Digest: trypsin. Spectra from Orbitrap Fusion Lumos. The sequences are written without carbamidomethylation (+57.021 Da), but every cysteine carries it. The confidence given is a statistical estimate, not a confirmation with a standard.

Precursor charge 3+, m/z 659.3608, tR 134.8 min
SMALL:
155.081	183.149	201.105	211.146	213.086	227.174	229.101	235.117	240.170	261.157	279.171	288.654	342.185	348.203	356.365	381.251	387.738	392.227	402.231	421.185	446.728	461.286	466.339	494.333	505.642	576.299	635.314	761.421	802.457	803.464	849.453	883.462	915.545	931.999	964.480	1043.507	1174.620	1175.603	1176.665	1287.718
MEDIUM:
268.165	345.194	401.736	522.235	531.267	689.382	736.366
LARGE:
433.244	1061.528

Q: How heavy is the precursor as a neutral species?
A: 1975.061 Da, obtained as 3 × (m/z − 1.00728).

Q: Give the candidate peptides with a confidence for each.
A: IPMLPHLLPDITLTCNK (secure)

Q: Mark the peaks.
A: 183.149 a2; 201.105 internal-PM-CO; 211.146 b2; 213.086 internal-PD; 227.174 internal-LL; 229.101 internal-PM; 235.117 internal-PH; 261.157 y2; 342.185 b3; 345.194 b6++; 348.203 internal-LPH; 401.736 b7++; 421.185 y3; 461.286 internal-LPHL; 522.235 y4; 531.267 y9++; 576.299 internal-PMLPH; 635.314 y5; 689.382 b6; 736.366 y6; 761.421 y13++; 802.457 b7; 803.464 b7 M+1; 849.453 y7; 883.462 y15++; 915.545 b8; 931.999 y16++; 964.480 y8; 1043.507 y9-H2O; 1061.528 y9; 1174.620 y10; 1287.718 y11